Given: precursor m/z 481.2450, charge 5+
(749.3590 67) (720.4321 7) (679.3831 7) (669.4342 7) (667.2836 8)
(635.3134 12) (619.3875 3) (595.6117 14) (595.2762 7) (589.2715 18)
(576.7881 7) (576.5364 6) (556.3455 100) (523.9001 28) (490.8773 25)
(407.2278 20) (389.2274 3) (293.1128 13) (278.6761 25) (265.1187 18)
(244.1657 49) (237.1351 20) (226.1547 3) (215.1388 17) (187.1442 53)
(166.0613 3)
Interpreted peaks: 244.1657 [y2 +PK], 407.2278 [y3 +Y], 619.3875 [y5 +LV], 720.4321 [y6 +T], 237.1351 [b2 +VH], 523.9001 [b13³⁺], 595.2762 [b15³⁺ +LT], 226.1547 [y2-H2O], 595.6117 [b15³⁺ isotope]
Suggested sequence: VHC[Carbamidomethyl]REEASGKDYHLTLVYPK
Est. probability: 0.90
Molecular formula: C106H164N30O32S; Calculated monoisotopic mass: 2401.1849 Da; Error: +1.6 ppm; Matched intensity: 28%; Bond coverage: 6 of 19; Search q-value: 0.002; Organism: Pseudomonas putida; Neutral mass: 2401.189 Da

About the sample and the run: This one is from Pseudomonas putida KT2440. Conditions of this sample: strain: PaW85 (KT2440 isogenic); material: whole cells; genotype: truA deletion; medium: M9 glucose + casamino acids; time: mid-log phase. The proteins were cleaved with trypsin. Measured on LTQ Orbitrap XL.